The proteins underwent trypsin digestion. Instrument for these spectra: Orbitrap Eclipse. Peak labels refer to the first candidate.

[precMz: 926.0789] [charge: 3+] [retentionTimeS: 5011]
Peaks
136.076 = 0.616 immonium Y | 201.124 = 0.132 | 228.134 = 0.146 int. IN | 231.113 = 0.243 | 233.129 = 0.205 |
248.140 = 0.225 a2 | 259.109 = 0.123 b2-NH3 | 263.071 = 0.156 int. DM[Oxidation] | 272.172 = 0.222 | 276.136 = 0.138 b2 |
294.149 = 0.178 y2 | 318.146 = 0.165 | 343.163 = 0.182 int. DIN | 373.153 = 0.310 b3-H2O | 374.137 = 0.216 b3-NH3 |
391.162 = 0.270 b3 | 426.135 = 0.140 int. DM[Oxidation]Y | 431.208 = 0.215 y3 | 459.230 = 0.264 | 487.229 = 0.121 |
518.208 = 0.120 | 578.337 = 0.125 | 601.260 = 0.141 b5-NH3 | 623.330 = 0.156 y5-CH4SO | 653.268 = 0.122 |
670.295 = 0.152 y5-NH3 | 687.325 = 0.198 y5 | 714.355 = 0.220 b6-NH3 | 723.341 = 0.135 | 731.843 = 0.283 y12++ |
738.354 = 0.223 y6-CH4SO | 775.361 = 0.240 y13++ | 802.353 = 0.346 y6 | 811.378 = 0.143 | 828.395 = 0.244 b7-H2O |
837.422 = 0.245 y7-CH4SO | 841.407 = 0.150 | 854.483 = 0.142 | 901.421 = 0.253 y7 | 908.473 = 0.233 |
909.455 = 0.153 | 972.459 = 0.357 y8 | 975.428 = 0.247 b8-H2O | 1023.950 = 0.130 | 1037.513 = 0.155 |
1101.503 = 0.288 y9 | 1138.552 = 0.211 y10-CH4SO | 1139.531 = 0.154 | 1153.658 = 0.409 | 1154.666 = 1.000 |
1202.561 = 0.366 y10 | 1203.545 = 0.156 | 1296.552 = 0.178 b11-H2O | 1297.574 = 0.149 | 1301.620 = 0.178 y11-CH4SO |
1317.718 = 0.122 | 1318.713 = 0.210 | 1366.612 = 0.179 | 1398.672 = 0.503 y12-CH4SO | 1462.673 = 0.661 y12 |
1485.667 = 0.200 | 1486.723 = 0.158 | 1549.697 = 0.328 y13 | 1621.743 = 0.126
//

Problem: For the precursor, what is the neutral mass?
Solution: 2775.215 Da, i.e. (m/z − 1.00728) × 3.

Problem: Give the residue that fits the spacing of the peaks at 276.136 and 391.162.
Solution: Peak-to-peak difference 115.026; matches aspartate (D), residue mass 115.027.

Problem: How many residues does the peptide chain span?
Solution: Number of residues: 23.

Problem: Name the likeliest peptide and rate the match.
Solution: QFDINLDM[Oxidation]YASPYTEAVDQQHM[Oxidation]K
Confidence in the match: 99%

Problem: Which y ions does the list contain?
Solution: y2, y3, y5, y6, y7, y8, y9, y10, y12 and y13.